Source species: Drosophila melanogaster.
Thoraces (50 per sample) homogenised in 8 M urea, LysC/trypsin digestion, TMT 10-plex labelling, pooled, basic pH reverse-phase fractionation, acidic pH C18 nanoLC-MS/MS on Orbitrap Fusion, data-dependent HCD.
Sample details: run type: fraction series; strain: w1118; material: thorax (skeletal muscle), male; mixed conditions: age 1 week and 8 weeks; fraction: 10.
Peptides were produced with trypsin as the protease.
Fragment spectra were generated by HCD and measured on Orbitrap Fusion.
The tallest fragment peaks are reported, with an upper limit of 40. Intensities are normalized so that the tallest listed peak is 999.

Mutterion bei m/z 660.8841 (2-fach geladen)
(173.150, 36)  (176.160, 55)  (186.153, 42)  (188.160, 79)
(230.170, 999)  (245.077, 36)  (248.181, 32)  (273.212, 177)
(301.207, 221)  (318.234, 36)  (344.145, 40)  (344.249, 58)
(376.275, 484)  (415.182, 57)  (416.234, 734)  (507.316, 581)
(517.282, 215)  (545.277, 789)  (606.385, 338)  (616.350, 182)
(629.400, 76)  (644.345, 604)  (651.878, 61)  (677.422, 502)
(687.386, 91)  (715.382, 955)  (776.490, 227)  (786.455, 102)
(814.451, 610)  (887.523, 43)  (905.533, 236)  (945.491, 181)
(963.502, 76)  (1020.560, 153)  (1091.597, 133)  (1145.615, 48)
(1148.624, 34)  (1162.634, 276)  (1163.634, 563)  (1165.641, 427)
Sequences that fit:
1) [TMT6plex]-ADEVAVMK[TMT6plex], almost certain, 99%
Modifications: a TMT 6/10/11-plex tag on the N-terminus and a TMT 6/10/11-plex tag on K8
Chemical formula: C52[13C]8H103N11[15N]2O17S
Calculated mass: 1319.7525 Da
Protein: Transforming acidic coiled-coil protein, isoform K (tacc, A0A0B4JD97)
Location: 825-832
Taxon: Drosophila melanogaster
Observed mass: 1319.754 Da
Residues whose order the peaks leave open: none
What each peak is: 376.275 = y1 | 507.316 = y2 | 606.385 = y3 | 677.422 = y4 | 776.490 = y5 | 905.533 = y6 | 1020.560 = y7 | 301.207 = b1 | 416.234 = b2 | 545.277 = b3 | 644.345 = b4 | 715.382 = b5 | 814.451 = b6 | 945.491 = b7 | 887.523 = y6-H2O | 273.212 = a1 | 517.282 = a3 | 616.350 = a4 | 687.386 = a5 | 786.455 = a6 | 651.878 = prec-H2O^2 | 245.077 = int DE | 344.145 = int DEV | 415.182 = int DEVA | 230.170 = cleaved tag